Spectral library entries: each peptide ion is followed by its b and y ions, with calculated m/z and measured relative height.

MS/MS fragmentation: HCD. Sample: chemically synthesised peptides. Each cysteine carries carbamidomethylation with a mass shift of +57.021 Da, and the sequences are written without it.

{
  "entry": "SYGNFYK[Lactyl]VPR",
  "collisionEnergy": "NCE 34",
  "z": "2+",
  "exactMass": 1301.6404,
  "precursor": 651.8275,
  "mz_array": [175.119,251.103,272.172,308.124,367.713,371.240,422.167,516.245,569.235,571.356,734.420,881.488,995.531,1052.552],
  "intensity_array": [21,23,55,9,2,22,4,1,5,44,78,43,20,100],
  "ann": ["y1","b2","y2","b3","y5(2+)","y3","b4","b8(2+)","b5","y4","y5","y6","y7","y8"]
}

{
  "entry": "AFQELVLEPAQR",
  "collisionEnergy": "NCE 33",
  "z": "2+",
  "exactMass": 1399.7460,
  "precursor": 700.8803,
  "mz_array": [175.119,219.113,303.178,347.171,374.215,471.267,476.214,589.298,600.310,688.366,713.394,812.462,925.547,1054.589,1182.648],
  "intensity_array": [39,14,3,18,2,95,21,11,40,5,100,79,48,44,9],
  "ann": ["y1","b2","y2","b3","y3","y4","b4","b5","y5","b6","y6","y7","y8","y9","y10"]
}

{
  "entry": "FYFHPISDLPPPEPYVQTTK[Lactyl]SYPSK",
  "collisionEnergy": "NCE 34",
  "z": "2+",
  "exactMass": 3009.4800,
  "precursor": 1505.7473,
  "mz_array": [234.145,311.139,331.198,494.261,581.293,595.266,692.319,781.409,805.403,882.457,983.504,1007.462,1111.563,1120.546,1210.631,1217.599,1470.747,1540.747,1696.843,1793.896,1890.948],
  "intensity_array": [24,23,100,25,18,96,14,22,11,13,19,97,12,100,18,23,21,18,22,28,72],
  "ann": ["y2","b2","y3","y4","y5","b4","b5","y6","b6","y7","y8","b8","y9","b9","y10","b10","y12","b13","y14","y15","y16"]
}

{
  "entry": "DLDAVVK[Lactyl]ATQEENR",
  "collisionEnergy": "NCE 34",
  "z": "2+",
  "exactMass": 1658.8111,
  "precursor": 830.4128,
  "mz_array": [175.119,229.118,289.162,344.145,415.182,418.204,514.251,547.247,557.293,613.319,675.306,686.336,776.353,813.435,847.390,1047.506,1146.575,1245.643,1316.680,1431.707],
  "intensity_array": [27,34,11,57,57,8,24,10,3,4,13,3,31,39,70,86,100,22,8,5],
  "ann": ["y1","b2","y2","b3","b4","y3","b5","y4","b10(2+)","b6","y5","b12(2+)","y6","b7","y7","y8","y9","y10","y11","y12"]
}

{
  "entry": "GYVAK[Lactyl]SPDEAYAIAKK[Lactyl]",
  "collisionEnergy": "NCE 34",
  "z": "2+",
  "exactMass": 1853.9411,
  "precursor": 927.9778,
  "mz_array": [219.134,221.092,320.160,347.229,391.198,418.266,531.350,602.387,627.288,1177.610,1264.642],
  "intensity_array": [100,43,52,18,16,28,15,16,12,23,18],
  "ann": ["y1","b2","b3","y2","b4","y3","y4","y5","b11(2+)","y10","y11"]
}

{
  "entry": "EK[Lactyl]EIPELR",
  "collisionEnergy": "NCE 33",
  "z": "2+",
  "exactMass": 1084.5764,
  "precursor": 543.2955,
  "mz_array": [175.119,257.653,288.203,330.166,417.246,459.209,478.774,514.298,627.382,756.425,956.541],
  "intensity_array": [19,3,29,12,3,10,3,100,26,55,2],
  "ann": ["y1","y4(2+)","y2","b2","y3","b3","y7(2+)","y4","y5","y6","y7"]
}

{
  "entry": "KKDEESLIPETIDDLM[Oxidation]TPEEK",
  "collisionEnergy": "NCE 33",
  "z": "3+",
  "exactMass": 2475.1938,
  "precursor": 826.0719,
  "mz_array": [129.102,147.113,276.155,502.251,603.298,830.425,943.509,1093.472],
  "intensity_array": [76,68,21,53,34,74,100,30],
  "ann": ["b2(2+)","y1","y2","y4","y5","b7","b8","y9"]
}

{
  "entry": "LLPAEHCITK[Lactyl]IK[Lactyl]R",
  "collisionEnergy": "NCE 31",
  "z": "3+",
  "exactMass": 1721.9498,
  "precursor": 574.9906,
  "mz_array": [175.119,188.121,227.175,244.663,344.721,375.235,395.245,451.787,488.319,518.268,531.802,688.435,748.898,789.483,821.397,902.567],
  "intensity_array": [100,2,86,7,8,43,14,6,57,1,2,58,6,63,3,33],
  "ann": ["y1","y2(2+)","b2","y3(2+)","y4(2+)","y2","y5(2+)","y6(2+)","y3","b9(2+)","y7(2+)","y4","y11(2+)","y5","b7","y6"]
}

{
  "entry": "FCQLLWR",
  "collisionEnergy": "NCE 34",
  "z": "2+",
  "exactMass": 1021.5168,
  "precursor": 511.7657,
  "mz_array": [175.119,308.106,361.198,436.165,438.231,474.282,549.249,587.366,715.425,875.456],
  "intensity_array": [31,23,27,9,4,34,2,53,100,44],
  "ann": ["y1","b2","y2","b3","y6(2+)","y3","b4","y4","y5","y6"]
}

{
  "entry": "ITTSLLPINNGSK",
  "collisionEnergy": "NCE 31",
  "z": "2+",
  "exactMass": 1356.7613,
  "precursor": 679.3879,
  "mz_array": [147.113,215.139,234.145,291.166,316.187,316.672,365.198,403.219,405.209,421.740,516.303,519.252,629.387,632.336,726.440,729.389,842.473,955.557,1042.589,1124.631,1143.637,1244.684],
  "intensity_array": [5,20,1,4,1,1,3,12,6,1,8,10,1,3,1,100,34,7,11,1,12,2],
  "ann": ["y1","b2","y2","y3","b3","y6(2+)","y7(2+)","b4","y4","y8(2+)","b5","y5","b6","y6","b7","y7","y8","y9","y10","b11","y11","y12"]
}

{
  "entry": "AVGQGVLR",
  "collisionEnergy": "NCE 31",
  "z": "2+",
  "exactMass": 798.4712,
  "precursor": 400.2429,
  "mz_array": [171.113,175.119,228.134,286.679,288.203,315.190,356.193,364.724,387.271,444.293,512.283,572.352,625.367,629.373,728.441],
  "intensity_array": [28,15,3,1,4,1,2,1,2,24,1,8,1,100,2],
  "ann": ["b2","y1","b3","y5(2+)","y2","y6(2+)","b4","y7(2+)","y3","y4","b6","y5","b7","y6","y7"]
}

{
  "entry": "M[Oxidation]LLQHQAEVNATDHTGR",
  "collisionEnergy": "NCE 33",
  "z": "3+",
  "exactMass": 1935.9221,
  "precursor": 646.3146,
  "mz_array": [175.119,232.140,235.627,261.127,293.141,333.188,343.664,374.211,379.183,384.197,419.716,436.204,470.247,484.237,485.739,502.269,533.771,585.274,585.779,590.793,626.311,639.328,649.808,686.322,718.337,757.359,767.387,782.367,802.878,838.424,838.909,853.402,871.402,895.451,967.467,970.470,1066.535,1099.513,1170.550,1180.578,1251.615,1298.608,1435.667,1467.690],
  "intensity_array": [14,12,20,43,7,27,16,39,18,14,14,19,100,37,11,9,7,54,9,8,8,8,9,91,45,65,9,9,2,18,21,9,99,8,54,34,17,19,29,7,3,11,3,3],
  "ann": ["y1","y2","y4(2+)","b2","y5(2+)","y3","y6(2+)","b3","y7(2+)","b6(2+)","b7(2+)","y8(2+)","y4","b8(2+)","y9(2+)","b4","b9(2+)","y5","y11(2+)","b10(2+)","b11(2+)","b5","y12(2+)","y6","y13(2+)","y7","b6","y14(2+)","b14(2+)","b7","y15(2+)","b15(2+)","y8","y16(2+)","b8","y9","b9","y10","y11","b10","b11","y12","y13","b13"]
}

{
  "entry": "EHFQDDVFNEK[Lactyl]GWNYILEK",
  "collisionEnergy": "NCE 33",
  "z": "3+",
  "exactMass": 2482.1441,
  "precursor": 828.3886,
  "mz_array": [147.113,267.109,276.155,386.648,389.239,414.177,436.183,483.258,502.324,542.236,566.738,611.827,631.260,657.263,665.387,772.290,779.430,871.358,909.890,965.509,971.465,991.421,1018.427,1022.531,1132.469,1222.647,1261.512,1351.689,1461.628,1465.732,1518.650],
  "intensity_array": [31,32,24,2,50,22,1,1,24,12,1,5,1,10,21,50,34,72,1,22,3,5,27,100,16,24,31,10,3,6,4],
  "ann": ["y1","b2","y2","b6(2+)","y3","b3","b7(2+)","y7(2+)","y4","b4","b9(2+)","y9(2+)","b10(2+)","b5","y5","b6","y6","b7","b14(2+)","y7","y15(2+)","b15(2+)","b8","y8","b9","y9","b10","y10","b11","y11","b12"]
}

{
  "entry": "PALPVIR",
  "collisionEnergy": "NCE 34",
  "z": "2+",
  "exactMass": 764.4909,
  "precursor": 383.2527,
  "mz_array": [169.097,175.119,242.666,282.181,288.203,379.234,387.271,484.324,597.408,668.445],
  "intensity_array": [100,64,8,9,18,2,8,97,31,47],
  "ann": ["b2","y1","y4(2+)","b3","y2","b4","y3","y4","y5","y6"]
}